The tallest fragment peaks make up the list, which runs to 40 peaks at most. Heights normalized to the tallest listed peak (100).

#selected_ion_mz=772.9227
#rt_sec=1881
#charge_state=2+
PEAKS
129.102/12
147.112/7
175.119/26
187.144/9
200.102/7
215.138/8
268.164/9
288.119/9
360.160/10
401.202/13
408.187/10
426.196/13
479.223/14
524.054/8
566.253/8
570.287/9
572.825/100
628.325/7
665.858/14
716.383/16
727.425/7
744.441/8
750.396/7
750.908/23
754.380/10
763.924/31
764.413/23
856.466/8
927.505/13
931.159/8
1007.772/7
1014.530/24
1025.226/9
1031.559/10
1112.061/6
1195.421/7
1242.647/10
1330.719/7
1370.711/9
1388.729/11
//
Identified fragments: y1 +R = 175.119, y6 = 744.441, y9 +SAE = 1031.559, y10^2 +L = 572.825, y12 +AD = 1330.719, y12^2 = 665.858, y13^2 +T = 716.383, b2 +LT = 215.138, b4 +AD = 401.202, b13 = 1370.711, y6-17 = 727.425, y7-17 = 856.466, y8-17 = 927.505, y9-17 = 1014.530, y11-17 = 1242.647, b3-18 = 268.164, a2 = 187.144, precursor-18^2 = 763.924, precursor-17^2 = 764.413, QA internal = 200.102, TAD internal = 288.119
Interpretation: LTADLSAETLQARR (0.90)
Modified residues: none
Calculated mass: 1543.8318 Da
Error: -0.6 ppm
Explained intensity: 66%
Backbone bonds with an ion: 6 of 13
Observed mass: 1543.831 Da
Residues the ladder does not order: A3-D4, S6-E8, T9-R13

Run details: Sample details: run type: standard. Method used for fragmentation: HCD. Sample: chemically synthesised peptides.